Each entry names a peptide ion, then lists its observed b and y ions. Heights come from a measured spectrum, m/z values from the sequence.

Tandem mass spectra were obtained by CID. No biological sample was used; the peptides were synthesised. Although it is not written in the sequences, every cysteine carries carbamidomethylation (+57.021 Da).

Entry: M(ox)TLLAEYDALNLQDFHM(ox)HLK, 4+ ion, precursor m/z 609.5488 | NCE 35
199.132=1 (y3++)
227.788=1 (y5+++)
249.090=4 (b2)
260.197=1 (y2)
272.649=1 (y4++)
315.153=1 (y7+++)
341.179=1 (y5++)
362.174=5 (b3)
395.534=2 (y9+++)
397.256=2 (y3)
414.713=4 (y6++)
433.549=3 (y10+++)
471.243=16 (y11+++)
472.226=7 (y7++)
475.258=9 (b4)
494.922=15 (y12+++)
533.265=18 (y13+++)
536.256=16 (y8++)
544.291=4 (y4)
546.296=23 (b5)
587.619=66 (y14+++)
592.798=31 (y9++)
630.633=3 (y15+++)
649.819=84 (y10++)
654.312=4 (y16+++)
675.338=52 (b6)
681.350=1 (y5)
692.007=8 (y17+++)
706.361=100 (y11++)
741.880=70 (y12++)
763.384=2 (y19+++)
799.393=100 (y13++)
828.419=5 (y6)
838.401=5 (b7)
880.925=40 (y14++)
943.445=1 (y7)
945.446=4 (y15++)
946.448=2 (b16++)
953.428=15 (b8)
980.965=1 (y16++)
1019.966=1 (b17++)
1024.466=21 (b9)
1071.504=1 (y8)
1088.495=1 (b18++)
1094.049=1 (y18++)
1137.550=1 (b10)
1251.593=2 (b11)

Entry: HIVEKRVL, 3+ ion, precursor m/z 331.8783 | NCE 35
132.102=25 (y1)
175.613=1 (b3++)
194.139=1 (y3++)
231.170=12 (y2)
240.134=10 (b4++)
251.150=57 (b2)
258.187=83 (y4++)
304.182=12 (b5++)
322.708=35 (y5++)
350.219=36 (b3)
372.242=43 (y6++)
382.232=32 (b6++)
387.271=67 (y3)
428.784=100 (y7++)
431.767=81 (b7++)
479.261=56 (b4)
515.366=36 (y4)
607.356=1 (b5)
644.409=11 (y5)
743.477=2 (y6)

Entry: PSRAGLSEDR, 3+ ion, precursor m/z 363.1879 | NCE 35
171.100=3 (b3++)
175.119=22 (y1)
185.092=2 (b2)
210.098=1 (y3++)
235.130=4 (b5++)
253.614=9 (y4++)
290.146=31 (y2)
291.672=17 (b6++)
310.156=3 (y5++)
335.188=9 (b7++)
341.193=10 (b3)
374.185=1 (y7++)
399.709=13 (b8++)
412.230=3 (b4)
419.188=16 (y3)
452.236=15 (y8++)
457.222=27 (b9++)
469.252=9 (b5)
495.752=100 (y9++)
506.221=38 (y4)
582.336=14 (b6)
619.305=1 (y5)
669.368=2 (b7)
676.326=1 (y6)
747.363=1 (y7)
798.410=1 (b8)

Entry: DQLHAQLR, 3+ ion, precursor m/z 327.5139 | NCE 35
88.063=1 (y1++)
175.119=1 (y1)
208.634=1 (y3++)
244.093=17 (b2)
244.153=17 (y4++)
247.622=1 (b4++)
288.203=5 (y2)
312.682=16 (y5++)
347.169=1 (b6++)
357.177=1 (b3)
369.224=100 (y6++)
403.711=1 (b7++)
416.262=2 (y3)
433.254=2 (y7++)
487.299=4 (y4)
494.236=1 (b4)
565.273=1 (b5)
624.358=1 (y5)
693.331=1 (b6)

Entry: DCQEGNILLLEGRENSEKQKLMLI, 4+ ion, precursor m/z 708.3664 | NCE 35
245.186=3 (y2)
276.065=8 (b2)
291.858=1 (y7+++)
309.206=1 (y5++)
334.872=1 (y8+++)
373.236=1 (y6++)
376.226=1 (y3)
401.897=1 (y10+++)
404.123=2 (b3)
437.283=2 (y7++)
489.311=2 (y4)
515.952=3 (y13+++)
533.166=6 (b4)
545.320=2 (y9++)
558.966=4 (y14+++)
590.188=4 (b5)
596.661=3 (y15+++)
602.342=3 (y10++)
617.405=4 (y5)
634.356=11 (y16+++)
666.863=5 (y11++)
672.050=15 (y17+++)
696.000=15 (b18+++)
738.687=2 (b19+++)
745.464=3 (y6)
747.759=4 (y19+++)
766.767=53 (y20+++)
773.424=4 (y13++)
781.385=2 (b20+++)
809.781=66 (y21+++)
814.391=2 (b14++)
817.315=3 (b7)
819.080=4 (b21+++)
837.946=6 (y14++)
852.467=100 (y22+++)
862.760=2 (b22+++)
871.412=2 (b15++)
873.559=3 (y7)
894.488=7 (y15++)
900.455=7 (b23+++)
914.928=3 (b16++)
930.399=3 (b8)
951.030=4 (y16++)
979.450=2 (b17++)
1002.602=1 (y8)
1007.572=3 (y17++)
1043.483=1 (b9)
1043.497=1 (b18++)
1064.114=1 (y18++)
1089.634=1 (y9)
1107.526=1 (b19++)
1121.135=1 (y19++)
1149.646=2 (y20++)
1156.567=3 (b10)
1171.574=1 (b20++)
1203.677=1 (y10)
1285.609=1 (b11)
1293.636=1 (b22++)
1332.719=1 (y11)
1342.631=1 (b12)

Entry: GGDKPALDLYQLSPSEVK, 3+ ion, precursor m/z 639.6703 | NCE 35
188.116=1 (y3++)
228.116=1 (b5++)
230.077=1 (b3)
246.181=5 (y2)
280.158=1 (y5++)
320.177=1 (b7++)
323.674=1 (y6++)
358.172=10 (b4)
375.224=5 (y3)
377.690=2 (b8++)
380.216=2 (y7++)
434.232=8 (b9++)
444.245=14 (y8++)
455.225=1 (b5)
462.256=4 (y4)
515.764=29 (b10++)
525.777=14 (y9++)
526.262=14 (b6)
559.309=57 (y5)
579.793=98 (b11++)
582.319=9 (y10++)
636.335=1 (b12++)
639.346=1 (b7)
639.832=1 (y11++)
646.341=100 (y6)
679.851=62 (b13++)
696.374=1 (y12++)
728.378=3 (b14++)
731.893=1 (y13++)
754.373=22 (b8)
759.425=72 (y7)
771.894=10 (b15++)
780.419=3 (y14++)
836.415=26 (b16++)
844.467=2 (y15++)
867.457=37 (b9)
885.949=47 (b17++)
887.483=36 (y8)
930.491=1 (y17++)
1030.520=20 (b10)
1050.547=6 (y9)
1158.579=5 (b11)
1163.631=1 (y10)
1271.663=1 (b12)
1278.658=1 (y11)
1358.695=1 (b13)

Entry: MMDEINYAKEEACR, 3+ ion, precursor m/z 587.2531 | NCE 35
175.119=1 (y1)
203.597=1 (y3++)
263.088=4 (b2)
268.118=1 (y4++)
335.150=1 (y2)
378.115=1 (b3)
396.687=1 (y6++)
406.187=1 (y3)
432.206=1 (y7++)
507.158=2 (b4)
513.737=2 (y8++)
535.229=1 (y4)
548.744=1 (b9++)
570.759=6 (y9++)
613.265=1 (b10++)
620.242=1 (b5)
627.301=5 (y10++)
664.272=2 (y5)
677.786=1 (b11++)
691.822=9 (y11++)
713.305=1 (b12++)
734.285=1 (b6)
749.336=100 (y12++)
792.367=1 (y6)
793.320=1 (b13++)
814.856=43 (y13++)
863.404=1 (y7)
897.348=1 (b7)
968.385=1 (b8)
1026.467=1 (y8)
1096.480=1 (b9)
1140.510=1 (y9)

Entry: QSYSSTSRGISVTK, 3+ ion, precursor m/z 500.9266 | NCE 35
147.113=1 (y1)
216.098=3 (b2)
248.160=1 (y2)
274.176=2 (y5++)
302.687=1 (y6++)
347.229=1 (y3)
379.161=1 (b3)
380.737=5 (y7++)
424.253=22 (y8++)
434.261=16 (y4)
449.207=19 (b8++)
466.193=2 (b4)
474.777=55 (y9++)
477.717=8 (b9++)
518.293=66 (y10++)
534.259=1 (b10++)
547.345=3 (y5)
553.225=2 (b5)
561.809=100 (y11++)
604.366=11 (y6)
627.310=2 (b12++)
643.341=54 (y12++)
677.833=5 (b13++)
686.857=17 (y13++)
760.468=1 (y7)
954.428=1 (b9)
1122.611=1 (y11)

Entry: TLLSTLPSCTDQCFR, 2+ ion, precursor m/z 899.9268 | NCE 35
322.187=1 (y2)
328.223=2 (b3)
415.255=1 (b4)
482.218=2 (y3)
493.695=1 (y7++)
516.303=2 (b5)
537.211=1 (y8++)
585.737=2 (y9++)
610.277=3 (y4)
629.387=14 (b6)
642.279=1 (y10++)
692.803=1 (y11++)
725.304=1 (y5)
726.440=1 (b7)
736.319=5 (y12++)
792.861=9 (y13++)
813.472=1 (b8)
826.351=2 (y6)
849.403=1 (y14++)
973.502=1 (b9)
986.382=2 (y7)
1073.414=3 (y8)
1074.550=2 (b10)
1170.467=100 (y9)
1189.577=1 (b11)
1283.551=8 (y10)
1317.635=1 (b12)
1384.598=3 (y11)
1471.630=2 (y12)
1477.666=1 (b13)
1584.714=1 (y13)
1624.734=1 (b14)
1697.799=1 (y14)